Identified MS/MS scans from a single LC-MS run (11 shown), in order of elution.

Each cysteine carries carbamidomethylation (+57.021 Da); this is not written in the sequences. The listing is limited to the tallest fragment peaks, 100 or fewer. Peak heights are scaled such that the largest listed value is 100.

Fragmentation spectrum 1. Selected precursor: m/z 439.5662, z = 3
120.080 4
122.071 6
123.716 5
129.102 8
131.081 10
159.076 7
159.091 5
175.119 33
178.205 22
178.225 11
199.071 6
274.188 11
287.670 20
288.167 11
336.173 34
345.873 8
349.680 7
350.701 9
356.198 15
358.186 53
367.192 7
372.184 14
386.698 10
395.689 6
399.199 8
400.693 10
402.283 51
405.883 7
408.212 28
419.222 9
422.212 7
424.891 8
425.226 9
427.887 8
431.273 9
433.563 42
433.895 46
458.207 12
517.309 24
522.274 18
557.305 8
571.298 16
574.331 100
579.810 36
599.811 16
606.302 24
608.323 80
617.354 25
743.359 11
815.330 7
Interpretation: TGSRFGHGDKVR
Assignment confidence: 99%
Residues whose order the peaks leave open: S3-G6
Peaks accounted for:
y5 574.33
y11++ 608.32
y3 402.28
parent-NH3+++ 433.90
parent-H2O+++ 433.56
y10++ 579.81
y1 175.12
b6 606.30
y4 517.31
y5++ 287.67
y11-NH3++ 599.81
y10-NH3++ 571.30
y6++ 356.20
b7++ 372.18
b9++ 458.21
b7 743.36
y2 274.19
b8++ 400.69
a2 131.08
y5-NH3 557.31
b2 159.08
y11+++ 405.88
imm. F 120.08

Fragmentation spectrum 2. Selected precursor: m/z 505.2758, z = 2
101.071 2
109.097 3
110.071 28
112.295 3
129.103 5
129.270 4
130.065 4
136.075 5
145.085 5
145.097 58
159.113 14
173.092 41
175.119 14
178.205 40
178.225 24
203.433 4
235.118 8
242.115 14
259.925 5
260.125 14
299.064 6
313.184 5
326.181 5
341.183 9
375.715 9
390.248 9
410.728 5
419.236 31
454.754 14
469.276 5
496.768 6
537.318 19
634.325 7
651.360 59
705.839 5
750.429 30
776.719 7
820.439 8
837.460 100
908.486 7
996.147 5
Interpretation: TAPPSAAAPAR
Assignment confidence: 90%
Taxon: Macaca mulatta | Residues whose order the peaks leave open: P3-A10
Peaks accounted for:
y9 837.46
a2 145.10
b2 173.09
y9++ 419.24
y10++ 454.75
y1 175.12
y9-NH3 820.44
y10 908.49
parent-NH3++ 496.77
y3-NH3 326.18

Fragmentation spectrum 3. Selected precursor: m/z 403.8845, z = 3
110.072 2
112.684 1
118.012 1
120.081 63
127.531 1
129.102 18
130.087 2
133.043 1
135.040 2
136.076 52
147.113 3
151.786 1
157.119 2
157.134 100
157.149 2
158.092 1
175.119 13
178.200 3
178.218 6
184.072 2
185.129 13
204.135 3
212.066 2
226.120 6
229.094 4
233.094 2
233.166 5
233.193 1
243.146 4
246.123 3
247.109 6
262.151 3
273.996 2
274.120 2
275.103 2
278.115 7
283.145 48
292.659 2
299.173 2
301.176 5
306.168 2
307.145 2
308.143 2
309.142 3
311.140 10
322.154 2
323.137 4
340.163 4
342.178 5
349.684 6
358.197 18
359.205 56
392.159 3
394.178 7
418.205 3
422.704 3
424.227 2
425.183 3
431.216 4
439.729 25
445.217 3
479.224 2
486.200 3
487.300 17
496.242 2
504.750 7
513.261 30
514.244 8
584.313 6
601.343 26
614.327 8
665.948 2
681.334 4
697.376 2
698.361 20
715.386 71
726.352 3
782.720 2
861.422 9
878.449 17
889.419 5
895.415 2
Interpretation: AIFYNNKPSR
Assignment confidence: 99%
Residues whose order the peaks leave open: A1-I2
Peaks accounted for:
a2 157.13
y6 715.39
imm. F 120.08
y3 359.21
imm. Y 136.08
int(FY-CO) 283.15
y8++ 513.26
y5 601.34
y7++ 439.73
y6-NH3 698.36
y6++ 358.20
y4 487.30
y7 878.45
y1 175.12
b2 185.13
int(FY) 311.14
y7-NH3 861.42
y8-NH3++ 504.75
int(YN) 278.12
y6-NH3++ 349.68
y5-NH3 584.31
y5++ 301.18
y3-NH3 342.18
y7-NH3++ 431.22
int(NN) 229.09
int(NK) 243.15
int(FYN) 425.18
y2 262.15
int(YNN) 392.16
y6-H2O 697.38
int(IFY) 424.23
y5-NH3++ 292.66
y1-NH3 158.09

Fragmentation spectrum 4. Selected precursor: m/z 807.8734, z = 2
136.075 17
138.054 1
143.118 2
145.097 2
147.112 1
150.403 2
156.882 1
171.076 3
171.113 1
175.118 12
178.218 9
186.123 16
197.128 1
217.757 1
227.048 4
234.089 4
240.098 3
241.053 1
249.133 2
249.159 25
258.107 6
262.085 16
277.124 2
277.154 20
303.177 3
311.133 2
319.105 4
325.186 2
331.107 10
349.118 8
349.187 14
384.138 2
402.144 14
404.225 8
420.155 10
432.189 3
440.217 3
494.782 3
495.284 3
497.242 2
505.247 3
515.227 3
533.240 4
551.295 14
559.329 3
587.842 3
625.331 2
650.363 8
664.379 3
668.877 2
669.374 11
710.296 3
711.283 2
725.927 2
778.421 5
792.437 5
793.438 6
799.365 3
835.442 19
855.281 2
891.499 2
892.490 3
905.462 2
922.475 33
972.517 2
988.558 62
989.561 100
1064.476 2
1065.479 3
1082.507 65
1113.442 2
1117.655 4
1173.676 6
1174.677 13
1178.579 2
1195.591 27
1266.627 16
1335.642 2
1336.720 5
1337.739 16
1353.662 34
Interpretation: TCSALCSGQVFTQR
Assignment confidence: 99%
Taxon: Macaca mulatta | Residues whose order the peaks leave open: T1-C2
Peaks accounted for:
y9 1082.51
y12 1353.66
y8 922.48
y10 1195.59
y7 835.44
y11 1266.63
b2 262.09
b4-H2O 402.14
y4 551.30
y1 175.12
b3-H2O 331.11
b4 420.16
y3 404.23
y5 650.36
b3 349.12
y6 778.42
a2 234.09
int(CSA) 319.11
b5 533.24
y2 303.18
a5 505.25
y9-NH3 1065.48
b5-H2O 515.23
int(CSAL) 432.19
parent-NH3++ 799.37
y12-H2O 1335.64
Probably co-isolated: YIYGKPVQGVAYVR, 2+, precursor 806.95. Ions: b2 277.15, b3 440.22, b4 497.24, b5 625.33, y6 664.38, y7 792.44, y9 988.56, y11 1173.68

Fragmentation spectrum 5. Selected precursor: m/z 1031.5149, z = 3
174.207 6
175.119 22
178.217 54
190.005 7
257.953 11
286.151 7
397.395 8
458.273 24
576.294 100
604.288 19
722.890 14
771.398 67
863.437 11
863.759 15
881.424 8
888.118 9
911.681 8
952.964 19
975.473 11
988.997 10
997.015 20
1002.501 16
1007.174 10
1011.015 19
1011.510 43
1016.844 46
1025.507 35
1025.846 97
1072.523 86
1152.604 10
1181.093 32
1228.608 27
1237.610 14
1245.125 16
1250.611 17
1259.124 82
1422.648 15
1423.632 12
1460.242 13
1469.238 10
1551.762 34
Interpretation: TSAGMRQPQLISRDWHGVPGQVDAAMAGR
Assignment confidence: 90%
Residues whose order the peaks leave open: T1-R6, P8-D14, W15-H16, G17-V18, G20-D23, A24-G28
Peaks accounted for:
y6 576.29
parent-NH3+++ 1025.85
y11 1072.52
b23++ 1259.12
b14++ 771.40
b18++ isotope 1011.51
parent-H2O+++ 1025.51
y15 1551.76
y22++ 1181.09
y13 1228.61
y1 175.12
b18++ 1011.02
b6 604.29
b17-NH3++ 952.96
b23-NH3++ 1250.61
b18-NH3++ 1002.50
y23++ 1245.13
y10 975.47
y3-NH3 286.15

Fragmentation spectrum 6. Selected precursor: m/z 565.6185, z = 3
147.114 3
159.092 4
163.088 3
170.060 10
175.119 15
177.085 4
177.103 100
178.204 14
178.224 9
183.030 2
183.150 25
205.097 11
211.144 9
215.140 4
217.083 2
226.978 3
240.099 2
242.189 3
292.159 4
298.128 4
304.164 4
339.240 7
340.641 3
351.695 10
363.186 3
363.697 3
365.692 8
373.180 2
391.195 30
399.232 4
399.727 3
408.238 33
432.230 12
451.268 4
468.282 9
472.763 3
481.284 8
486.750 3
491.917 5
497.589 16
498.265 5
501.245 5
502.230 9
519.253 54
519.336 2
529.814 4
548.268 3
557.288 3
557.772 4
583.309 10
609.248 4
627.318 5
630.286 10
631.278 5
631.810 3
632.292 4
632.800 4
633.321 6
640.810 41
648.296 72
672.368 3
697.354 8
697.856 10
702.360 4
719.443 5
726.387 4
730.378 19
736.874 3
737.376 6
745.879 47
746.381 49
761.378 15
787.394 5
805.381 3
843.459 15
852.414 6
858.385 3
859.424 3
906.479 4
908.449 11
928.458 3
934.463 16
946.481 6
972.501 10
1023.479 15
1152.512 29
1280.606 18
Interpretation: GFPIKEDFLEQSER
Assignment confidence: 99%
Residues whose order the peaks leave open: G1-F2
Peaks accounted for:
a2 177.10
y5 648.30
y4 519.25
y12++ isotope 746.38
y12++ 745.88
y10++ 640.81
y3 391.20
y9 1152.51
int(PI-CO) 183.15
int(PIKEDF) 730.38
y10 1280.61
b8 934.46
y12+++ 497.59
y6 761.38
y1 175.12
y8 1023.48
b2 205.10
y7 908.45
y11++ isotope 697.86
y5-H2O 630.29
int(PIKED) 583.31
int(PI) 211.14
int(PIKE) 468.28
y4-NH3 502.23
y11++ 697.35
int(PIK) 339.24
y12-NH3++ 737.38
y4-H2O 501.25
b7 787.39
y5-NH3 631.28
y2 304.16
y10-NH3++ 632.29
a8 906.48
y12-H2O++ 736.87
y10-H2O++ 631.81
b6 672.37
int(IK) 242.19
y3-H2O 373.18
int(SE) 217.08

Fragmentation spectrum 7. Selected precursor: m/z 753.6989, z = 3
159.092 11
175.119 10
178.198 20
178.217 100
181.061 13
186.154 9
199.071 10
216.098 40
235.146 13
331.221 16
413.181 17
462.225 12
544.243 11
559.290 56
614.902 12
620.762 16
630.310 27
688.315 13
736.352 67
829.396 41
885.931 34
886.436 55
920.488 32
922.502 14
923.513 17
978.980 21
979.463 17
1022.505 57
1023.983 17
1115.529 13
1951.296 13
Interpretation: SQSSVLWPDGQEVVWDDRR
Assignment confidence: 90%
Residues whose order the peaks leave open: S1-Q2, S4-V5, P8-D9, G10-D17
Peaks accounted for:
y12++ 736.35
y17++ 1022.51
y14++ isotope 886.44
y13++ 829.40
b2 216.10
y14++ 885.93
y10++ 630.31
y16++ 978.98
y2 331.22
y4-NH3 544.24
imm. W 159.09
b2-NH3 199.07
y1 175.12

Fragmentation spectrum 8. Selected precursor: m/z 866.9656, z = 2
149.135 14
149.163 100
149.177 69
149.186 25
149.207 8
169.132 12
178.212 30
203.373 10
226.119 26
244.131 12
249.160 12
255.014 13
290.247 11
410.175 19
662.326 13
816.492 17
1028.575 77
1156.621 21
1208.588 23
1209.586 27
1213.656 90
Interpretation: GSVYIGGAPDVTILTGGR
Assignment confidence: 90%
Residues whose order the peaks leave open: G1-V3, Y4-I5, G7-A8, P9-D10, V11-R18
Peaks accounted for:
y13 1213.66
y10 1028.58
b3-H2O 226.12
y12 1156.62
y8 816.49
b3 244.13

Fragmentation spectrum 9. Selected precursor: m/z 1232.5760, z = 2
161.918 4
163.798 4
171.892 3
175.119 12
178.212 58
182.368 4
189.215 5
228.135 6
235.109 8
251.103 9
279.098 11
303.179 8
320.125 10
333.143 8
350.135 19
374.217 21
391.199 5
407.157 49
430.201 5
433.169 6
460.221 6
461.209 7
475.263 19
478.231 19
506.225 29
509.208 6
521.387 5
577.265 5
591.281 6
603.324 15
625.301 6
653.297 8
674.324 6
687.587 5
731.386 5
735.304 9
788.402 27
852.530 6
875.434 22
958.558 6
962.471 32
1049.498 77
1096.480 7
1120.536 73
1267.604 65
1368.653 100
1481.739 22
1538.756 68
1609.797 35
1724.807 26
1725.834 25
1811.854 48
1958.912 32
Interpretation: DYAGVFSDAGLTFASSSGQQTAQR
Assignment confidence: 99%
Residues whose order the peaks leave open: D1-Y2, S7-D8
Peaks accounted for:
y13 1368.65
y10 1049.50
y11 1120.54
y15 1538.76
y12 1267.60
b4 407.16
y18 1811.85
y16 1609.80
y9 962.47
y19 1958.91
b5 506.23
y7 788.40
y14 1481.74
y8 875.43
y3 374.22
y4 475.26
a5 478.23
b3 350.14
y5 603.32
y1 175.12
b2 279.10
a2 251.10
b6 653.30
int(ASSS) 333.14
y2 303.18
int(YA) 235.11
int(AGV) 228.14
y12-H2O++ 625.30
y6 731.39
int(YAGV) 391.20

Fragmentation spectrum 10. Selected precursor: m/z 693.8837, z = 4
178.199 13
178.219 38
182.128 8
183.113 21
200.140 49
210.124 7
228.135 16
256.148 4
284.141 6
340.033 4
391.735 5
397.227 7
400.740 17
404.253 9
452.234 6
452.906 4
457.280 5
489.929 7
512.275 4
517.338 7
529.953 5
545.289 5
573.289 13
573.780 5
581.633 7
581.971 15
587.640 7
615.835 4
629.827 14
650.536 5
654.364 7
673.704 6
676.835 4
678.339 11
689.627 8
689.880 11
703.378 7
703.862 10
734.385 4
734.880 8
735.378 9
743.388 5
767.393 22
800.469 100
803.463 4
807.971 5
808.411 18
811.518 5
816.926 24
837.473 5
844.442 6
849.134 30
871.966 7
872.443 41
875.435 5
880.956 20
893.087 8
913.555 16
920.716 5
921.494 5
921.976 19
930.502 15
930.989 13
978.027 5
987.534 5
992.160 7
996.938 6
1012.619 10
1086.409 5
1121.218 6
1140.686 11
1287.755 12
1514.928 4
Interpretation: QVPAHARDFHVNLFQVLPWLKEK
Assignment confidence: 90%
Residues whose order the peaks leave open: Q1-V2, P3-V11, N12-L13, P18-W19, K21-K23
Peaks accounted for:
y6 800.47
a2 200.14
b15-NH3++ 872.44
y21+++ 849.13
b14++ 816.93
b15++ 880.96
b16-NH3++ 921.98
b14-NH3++ 808.41
y6++ 400.74
b2 228.14
y7 913.56
b16++ 930.50
b11++ 629.83
y10 1287.76
parent-NH3++++ isotope 689.88
b12-NH3++ 678.34
y9 1140.69
y8 1012.62
b13-NH3++ isotope 735.38
y3 404.25
b13-NH3++ 734.88
parent-NH3++++ 689.63
b15+++ 587.64
y4 517.34
int(PWLKE) 654.36
int(LPW) 397.23
b2-H2O 210.12
int(PW) 284.14
b17-H2O++ 978.03
b16-H2O++ 921.49
b13++ 743.39
y6-H2O++ 391.74
y7++ 457.28
b13-H2O++ 734.39
int(PW-CO) 256.15

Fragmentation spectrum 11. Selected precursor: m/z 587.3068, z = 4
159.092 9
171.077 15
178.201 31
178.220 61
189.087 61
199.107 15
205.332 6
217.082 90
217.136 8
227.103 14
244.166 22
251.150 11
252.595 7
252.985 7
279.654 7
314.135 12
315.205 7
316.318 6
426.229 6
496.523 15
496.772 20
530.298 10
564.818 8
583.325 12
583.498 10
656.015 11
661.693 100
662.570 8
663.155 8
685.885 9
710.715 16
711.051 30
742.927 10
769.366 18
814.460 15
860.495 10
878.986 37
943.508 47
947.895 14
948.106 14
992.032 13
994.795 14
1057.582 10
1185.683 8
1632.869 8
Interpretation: SEFPESWLWKIEELKEAPK
Assignment confidence: 90%
Residues whose order the peaks leave open: S1-E2, P4-E5, S6-L8, W9-I11, E13-E16, P18-K19
Peaks accounted for:
y16+++ 661.69
b2 217.08
a2 189.09
y8 943.51
y14++ 878.99
y17+++ isotope 711.05
y2 244.17
y16++++ isotope 496.77
y17+++ 710.72
int(PE-CO) 199.11
y7 814.46
y16++++ 496.52
int(PE) 227.10
y16++ 992.03
int(PES) 314.14
y11++ 685.89
imm. W 159.09
y3 315.21
y4-H2O 426.23

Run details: Organism(s): Macaca mulatta. Aged female rhesus monkeys received a cortical injury to the hand area of primary motor cortex and were given intravenous vehicle (PBS) or mesenchymal stromal cell-derived extracellular vesicles; brain tissue, CSF and plasma proteomes were profiled over time. These runs are depleted plasma collected 14 days after injury, before the second infusion, from six monkeys. Recorded for this sample: material: depleted plasma; health: cortical injury of primary motor cortex; time: 14 days after injury (before second infusion). The sample was digested using trypsin. Fragmentation was carried out by HCD, with Orbitrap Fusion Lumos as the instrument.